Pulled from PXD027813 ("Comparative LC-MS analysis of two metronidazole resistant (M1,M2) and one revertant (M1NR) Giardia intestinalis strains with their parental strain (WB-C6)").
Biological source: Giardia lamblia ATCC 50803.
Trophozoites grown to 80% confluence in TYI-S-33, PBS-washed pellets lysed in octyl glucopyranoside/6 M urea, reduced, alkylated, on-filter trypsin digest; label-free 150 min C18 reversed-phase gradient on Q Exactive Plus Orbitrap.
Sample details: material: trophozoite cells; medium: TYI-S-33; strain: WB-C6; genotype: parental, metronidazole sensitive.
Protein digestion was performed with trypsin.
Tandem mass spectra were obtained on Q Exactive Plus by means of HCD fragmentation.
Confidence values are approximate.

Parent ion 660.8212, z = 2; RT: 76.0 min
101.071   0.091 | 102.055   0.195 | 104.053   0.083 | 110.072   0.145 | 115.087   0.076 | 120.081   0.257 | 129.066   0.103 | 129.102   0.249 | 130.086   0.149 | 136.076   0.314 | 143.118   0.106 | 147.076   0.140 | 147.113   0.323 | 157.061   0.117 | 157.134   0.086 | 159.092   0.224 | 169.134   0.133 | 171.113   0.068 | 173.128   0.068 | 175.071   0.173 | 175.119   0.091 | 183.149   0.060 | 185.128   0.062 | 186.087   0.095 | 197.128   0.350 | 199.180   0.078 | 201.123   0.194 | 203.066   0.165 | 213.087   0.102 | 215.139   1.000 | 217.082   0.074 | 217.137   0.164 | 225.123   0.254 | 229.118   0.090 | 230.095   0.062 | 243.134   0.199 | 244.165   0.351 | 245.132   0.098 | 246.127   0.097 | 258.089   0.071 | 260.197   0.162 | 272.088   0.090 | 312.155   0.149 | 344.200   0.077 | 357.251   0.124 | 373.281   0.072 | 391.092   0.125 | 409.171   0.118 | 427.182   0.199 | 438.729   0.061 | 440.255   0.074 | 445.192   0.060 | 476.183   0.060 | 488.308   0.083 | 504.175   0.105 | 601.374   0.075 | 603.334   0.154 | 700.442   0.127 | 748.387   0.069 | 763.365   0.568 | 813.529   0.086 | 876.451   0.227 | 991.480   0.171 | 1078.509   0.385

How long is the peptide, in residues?
Peptide length = 11 residues.

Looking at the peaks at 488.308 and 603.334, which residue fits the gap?
A residue mass of 115.027, that of asparagine (N) with deamidation, matches the observed gap of 115.026.

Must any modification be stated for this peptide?
Yes, it bears carbamidomethylation on C6 and deamidation on N7.

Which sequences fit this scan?
ELSDIC[+57.0215]N[+0.9840]DILK
Confidence: high

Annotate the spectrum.
102.055  a1
129.102  y1-18
130.086  y1-17
147.113  y1
173.128  int. LS-28
175.071  int. SD-28
201.123  int. LS
203.066  int. SD
215.139  a2
225.123  b2-18
229.118  int. DI
243.134  b2
260.197  y2
312.155  b3-18
373.281  y3
391.092  int. C[+57.0215]N[+0.9840]D
427.182  b4-18
438.729  y7^2
445.192  b4
476.183  int. SDIC[+57.0215]
488.308  y4
504.175  int. DIC[+57.0215]N[+0.9840]
603.334  y5
763.365  y6
876.451  y7
991.480  y8
1078.509  y9